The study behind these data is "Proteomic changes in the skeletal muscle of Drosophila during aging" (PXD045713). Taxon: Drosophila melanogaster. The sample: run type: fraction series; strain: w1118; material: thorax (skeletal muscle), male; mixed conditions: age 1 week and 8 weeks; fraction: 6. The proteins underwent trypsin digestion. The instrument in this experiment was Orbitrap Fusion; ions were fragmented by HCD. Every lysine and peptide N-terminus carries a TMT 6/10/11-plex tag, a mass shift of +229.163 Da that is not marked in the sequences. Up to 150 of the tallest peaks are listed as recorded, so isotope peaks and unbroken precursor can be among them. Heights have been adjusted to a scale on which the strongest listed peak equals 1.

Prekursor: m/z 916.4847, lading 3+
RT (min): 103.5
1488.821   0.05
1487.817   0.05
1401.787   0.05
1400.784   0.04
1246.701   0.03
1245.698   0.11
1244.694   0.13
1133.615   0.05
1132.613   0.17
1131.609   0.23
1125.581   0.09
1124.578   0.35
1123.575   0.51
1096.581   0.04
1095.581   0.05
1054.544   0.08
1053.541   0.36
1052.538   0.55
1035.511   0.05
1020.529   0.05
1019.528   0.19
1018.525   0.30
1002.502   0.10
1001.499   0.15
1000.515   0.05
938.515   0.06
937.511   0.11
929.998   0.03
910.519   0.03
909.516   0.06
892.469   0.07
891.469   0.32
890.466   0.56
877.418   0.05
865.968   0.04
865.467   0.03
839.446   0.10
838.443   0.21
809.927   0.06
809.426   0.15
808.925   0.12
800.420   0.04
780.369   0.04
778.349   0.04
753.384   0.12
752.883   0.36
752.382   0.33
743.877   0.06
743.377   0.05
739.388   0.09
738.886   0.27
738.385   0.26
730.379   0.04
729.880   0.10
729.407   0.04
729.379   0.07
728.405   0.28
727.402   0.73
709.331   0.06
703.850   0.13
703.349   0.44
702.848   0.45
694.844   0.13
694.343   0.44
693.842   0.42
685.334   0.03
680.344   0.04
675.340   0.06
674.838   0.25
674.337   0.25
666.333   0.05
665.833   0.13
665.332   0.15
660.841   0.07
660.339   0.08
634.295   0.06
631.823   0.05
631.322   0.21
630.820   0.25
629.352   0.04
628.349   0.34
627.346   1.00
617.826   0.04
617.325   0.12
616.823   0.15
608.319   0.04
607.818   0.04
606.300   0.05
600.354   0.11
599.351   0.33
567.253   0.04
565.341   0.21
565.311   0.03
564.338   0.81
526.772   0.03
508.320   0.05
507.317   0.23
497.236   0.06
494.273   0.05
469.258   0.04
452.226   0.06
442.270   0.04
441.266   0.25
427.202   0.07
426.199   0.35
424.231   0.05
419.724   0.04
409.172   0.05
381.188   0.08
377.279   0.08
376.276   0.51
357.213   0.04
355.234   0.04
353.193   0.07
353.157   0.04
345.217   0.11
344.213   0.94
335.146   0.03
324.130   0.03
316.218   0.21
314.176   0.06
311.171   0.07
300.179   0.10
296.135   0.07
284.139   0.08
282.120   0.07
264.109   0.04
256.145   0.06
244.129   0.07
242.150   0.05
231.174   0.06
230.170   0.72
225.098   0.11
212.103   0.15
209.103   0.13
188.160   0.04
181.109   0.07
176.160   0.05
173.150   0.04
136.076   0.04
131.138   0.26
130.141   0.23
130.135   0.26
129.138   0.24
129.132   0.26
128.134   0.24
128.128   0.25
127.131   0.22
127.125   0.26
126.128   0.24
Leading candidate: NPWPNVDAHSGVLLQYYGMK
Conf.: 99%
Monoisotopic mass: 2746.4307 Da; Precursor mass error: +0.6 ppm; Bond coverage: 18 of 19
Annotation: 376.276 y1 | 507.317 y2 | 564.338 y3 | 727.402 y4 | 890.466 y5 | 1018.525 y6 | 1131.609 y7 | 1244.694 y8 | 1400.784 y10 | 1487.817 y11 | 344.213 b1 | 441.266 b2 | 627.346 b3 | 838.443 b5 | 937.511 b6 | 1052.538 b7 | 1123.575 b8 | 630.820 b9++ | 674.337 b10++ | 702.848 b11++ | 752.382 b12++ | 808.925 b13++ | 865.467 b14++ | 1001.499 y6-NH3 | 1035.511 b7-NH3 | 665.332 b10-H2O++ | 693.842 b11-H2O++ | 743.377 b12-H2O++ | 316.218 a1 | 599.351 a3 | 909.516 a6 | 1095.581 a8 | 181.109 AH-CO internal | 209.103 AH internal | 212.103 PN internal | 225.098 HS internal | 242.150 LQ internal | 244.129 SGV internal | 256.145 PW-CO internal | 264.109 HSG-H2O internal | 282.120 HSG internal | 284.139 PW internal | 296.135 AHS internal | 311.171 PNV internal | 324.130 DAH internal | 353.157 AHSG internal | 355.234 LLQ internal | 357.213 SGVL internal | 381.188 HSGV internal | 426.199 PNVD internal | 497.236 PNVDA internal | 634.295 PNVDAH internal | 709.331 PWPNVD internal | 136.076 Y immonium | 230.170 intact tag | 126.128 reporter | 127.125 reporter | 127.131 reporter | 128.128 reporter | 128.134 reporter | 129.132 reporter | 129.138 reporter | 130.135 reporter | 130.141 reporter | 131.138 reporter | 231.174 intact tag isotope | 345.217 b1 isotope | 377.279 y1 isotope | 427.202 PNVD internal isotope | 442.270 b2 isotope | 508.320 y2 isotope | 565.341 y3 isotope | 600.354 a3 isotope | 628.349 b3 isotope | 629.352 b3 2nd isotope | 631.322 b9++ isotope | 631.823 b9++ 2nd isotope | 665.833 b10-H2O++ isotope | 666.333 b10-H2O++ 2nd isotope | 674.838 b10++ isotope | 675.340 b10++ 2nd isotope | 694.343 b11-H2O++ isotope | 694.844 b11-H2O++ 2nd isotope | 703.349 b11++ isotope | 703.850 b11++ 2nd isotope | 728.405 y4 isotope | 729.407 y4 2nd isotope | 743.877 b12-H2O++ isotope | 752.883 b12++ isotope | 753.384 b12++ 2nd isotope | 809.426 b13++ isotope | 809.927 b13++ 2nd isotope | 839.446 b5 isotope | 865.968 b14++ isotope | 891.469 y5 isotope | 892.469 y5 2nd isotope | 910.519 a6 isotope | 938.515 b6 isotope | 1002.502 y6-NH3 isotope | 1019.528 y6 isotope | 1020.529 y6 2nd isotope | 1053.541 b7 isotope | 1054.544 b7 2nd isotope | 1096.581 a8 isotope | 1124.578 b8 isotope | 1125.581 b8 2nd isotope | 1132.613 y7 isotope | 1133.615 y7 2nd isotope | 1245.698 y8 isotope | 1246.701 y8 2nd isotope | 1401.787 y10 isotope | 1488.821 y11 isotope